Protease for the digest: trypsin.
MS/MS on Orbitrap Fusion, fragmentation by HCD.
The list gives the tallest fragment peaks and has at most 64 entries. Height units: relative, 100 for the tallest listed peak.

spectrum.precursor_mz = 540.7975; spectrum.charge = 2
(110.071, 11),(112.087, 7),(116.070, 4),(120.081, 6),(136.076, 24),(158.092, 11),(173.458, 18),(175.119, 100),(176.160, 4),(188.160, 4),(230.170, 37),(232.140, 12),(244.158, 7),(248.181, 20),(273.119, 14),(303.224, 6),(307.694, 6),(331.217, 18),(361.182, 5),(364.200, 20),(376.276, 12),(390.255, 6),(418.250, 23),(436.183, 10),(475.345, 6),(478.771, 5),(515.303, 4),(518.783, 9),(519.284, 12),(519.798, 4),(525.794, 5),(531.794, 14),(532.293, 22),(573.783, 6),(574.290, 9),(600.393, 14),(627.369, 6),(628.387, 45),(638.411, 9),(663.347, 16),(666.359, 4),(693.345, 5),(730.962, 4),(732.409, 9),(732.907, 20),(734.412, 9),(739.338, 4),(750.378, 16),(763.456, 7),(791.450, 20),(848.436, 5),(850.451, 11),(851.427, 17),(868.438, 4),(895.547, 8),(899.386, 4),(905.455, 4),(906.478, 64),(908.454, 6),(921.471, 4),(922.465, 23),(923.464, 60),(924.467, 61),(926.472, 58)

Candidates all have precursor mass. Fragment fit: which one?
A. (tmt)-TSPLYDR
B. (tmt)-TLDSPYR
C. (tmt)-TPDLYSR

(A)
Counting the matched b and y ions gives 9 for A, 4 for B and 4 for C.

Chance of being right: 0.99
Marked peaks:
mz,ion
175.119,y1
906.478,b6
628.387,b4
230.170,intact tag
136.076,imm. Y
418.250,b2
791.450,b5
331.217,b1
750.378,y6
663.347,y5
273.119,y2-NH3
531.794,precursor-H2O^2
600.393,a4
158.092,y1-NH3
436.183,y3-NH3
112.087,imm. R-NH3
763.456,a5
303.224,a1
390.255,a2
515.303,b3